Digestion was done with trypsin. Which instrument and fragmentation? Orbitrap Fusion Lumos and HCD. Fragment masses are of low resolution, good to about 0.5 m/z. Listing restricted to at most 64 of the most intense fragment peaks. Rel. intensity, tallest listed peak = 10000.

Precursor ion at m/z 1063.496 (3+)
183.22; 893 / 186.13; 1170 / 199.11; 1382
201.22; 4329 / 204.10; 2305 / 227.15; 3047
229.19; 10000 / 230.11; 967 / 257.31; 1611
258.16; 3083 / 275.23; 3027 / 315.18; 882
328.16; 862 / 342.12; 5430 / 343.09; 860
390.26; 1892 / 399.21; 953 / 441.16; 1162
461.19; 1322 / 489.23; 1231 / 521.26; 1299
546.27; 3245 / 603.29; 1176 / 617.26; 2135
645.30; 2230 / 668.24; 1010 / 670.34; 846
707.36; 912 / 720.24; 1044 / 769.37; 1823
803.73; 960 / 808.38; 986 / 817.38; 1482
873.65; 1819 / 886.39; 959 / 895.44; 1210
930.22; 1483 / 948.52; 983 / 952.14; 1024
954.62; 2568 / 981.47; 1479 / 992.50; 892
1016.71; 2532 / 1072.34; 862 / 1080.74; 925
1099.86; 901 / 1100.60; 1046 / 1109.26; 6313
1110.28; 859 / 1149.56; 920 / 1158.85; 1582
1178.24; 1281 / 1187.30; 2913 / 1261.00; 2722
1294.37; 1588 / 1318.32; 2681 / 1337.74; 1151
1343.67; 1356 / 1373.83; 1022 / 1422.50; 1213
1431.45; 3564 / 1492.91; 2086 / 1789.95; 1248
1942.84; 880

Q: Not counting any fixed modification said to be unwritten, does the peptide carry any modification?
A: No, none.

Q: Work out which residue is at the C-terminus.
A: K, lysine.

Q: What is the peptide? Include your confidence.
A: VEVPEDFGVGQEITSYTAREPDTFMDQK (0.99)

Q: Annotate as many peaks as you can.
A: 201.22 a2 | 229.19 b2 | 257.31 y2-H2O | 258.16 y2-NH3 | 275.23 y2 | 328.16 b3 | 390.26 y3 | 521.26 y4 | 668.24 y5 | 769.37 y6 | 895.44 y15^2+ | 952.14 y16^2+ | 954.62 y25^3+ or b9-H2O | 981.47 y8 | 1016.71 y17^2+ | 1080.74 y18^2+ | 1109.26 y19^2+ | 1149.56 y20-H2O^2+ | 1158.85 y20^2+ | 1178.24 y21-H2O^2+ | 1187.30 y21^2+ | 1261.00 b23^2+ or y22^2+ | 1318.32 y23^2+ | 1337.74 y11 | 1373.83 y24-H2O^2+ | 1431.45 y25^2+ | 1789.95 y15

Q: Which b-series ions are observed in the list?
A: b2 and b3.

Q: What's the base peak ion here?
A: Ion b2 is the peak at m/z 229.19: the first 2 residues (VE), charge 1+.